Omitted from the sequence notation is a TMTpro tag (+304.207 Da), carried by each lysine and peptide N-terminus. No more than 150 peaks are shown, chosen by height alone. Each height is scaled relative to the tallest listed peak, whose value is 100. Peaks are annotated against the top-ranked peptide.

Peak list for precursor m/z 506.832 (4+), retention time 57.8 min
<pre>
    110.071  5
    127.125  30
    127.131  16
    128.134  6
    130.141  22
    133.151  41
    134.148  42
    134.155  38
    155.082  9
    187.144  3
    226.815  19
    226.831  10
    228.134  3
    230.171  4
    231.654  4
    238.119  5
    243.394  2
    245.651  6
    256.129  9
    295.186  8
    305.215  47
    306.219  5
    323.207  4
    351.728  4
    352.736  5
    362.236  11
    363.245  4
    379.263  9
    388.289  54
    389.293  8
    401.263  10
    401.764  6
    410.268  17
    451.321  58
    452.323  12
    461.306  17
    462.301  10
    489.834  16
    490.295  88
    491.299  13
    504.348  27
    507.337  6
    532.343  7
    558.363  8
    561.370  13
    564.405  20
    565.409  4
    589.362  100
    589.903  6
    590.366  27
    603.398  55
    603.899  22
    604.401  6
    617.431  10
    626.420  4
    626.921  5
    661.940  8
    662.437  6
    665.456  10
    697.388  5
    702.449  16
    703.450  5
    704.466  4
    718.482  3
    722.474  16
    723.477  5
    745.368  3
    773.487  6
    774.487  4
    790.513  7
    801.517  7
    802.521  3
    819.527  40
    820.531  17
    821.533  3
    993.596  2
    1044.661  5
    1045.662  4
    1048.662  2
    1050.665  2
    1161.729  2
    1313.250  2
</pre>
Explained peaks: 451.321 = y1; 564.405 = y2; 665.456 = y3; 722.474 = y4; 819.527 = y5; 410.268 = y5 2+; 626.420 = y6 2+; 661.940 = y7 2+; 718.482 = y8 2+; 362.236 = b1; 490.295 = b2; 589.362 = b3; 702.449 = b4; 773.487 = b5; 603.398 = b6 2+; 704.466 = y4-H2O; 352.736 = y4-H2O 2+; 801.517 = y5-H2O; 401.263 = y5-H2O 2+; 462.301 = a2; 561.370 = a3; 155.082 = int PG; 228.134 = int QV; 238.119 = int PGT-H2O; 256.129 = int PGT; 504.348 = int AK; 617.431 = int LAK; 305.215 = tag ion; 127.125 = tag reporter; 127.131 = tag reporter; 128.134 = tag reporter; 130.141 = tag reporter; 133.151 = tag reporter; 134.148 = tag reporter; 134.155 = tag reporter; 306.219 = tag ion iso1; 401.764 = y5-H2O 2+ iso1; 452.323 = y1 iso1; 491.299 = b2 iso1; 565.409 = y2 iso1; 590.366 = b3 iso1; 603.899 = b6 2+ iso1; 604.401 = b6 2+ iso2; 626.921 = y6 2+ iso1; 662.437 = y7 2+ iso1; 703.450 = b4 iso1; 723.477 = y4 iso1; 774.487 = b5 iso1; 802.521 = y5-H2O iso1; 820.531 = y5 iso1; 821.533 = y5 iso2
Shortlist:
1) GQVLAKPGTIK: 99%
Modified residues: only the fixed ones
Chemical formula: C74[13C]21H165N17[15N]6O23
Calculated monoisotopic mass: 2023.2975 Da
Cleavages seen: 10 of 10
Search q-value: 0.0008
Precursor neutral mass: 2023.299 Da

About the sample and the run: The proteins had been digested by trypsin. The data come from Orbitrap Fusion Lumos.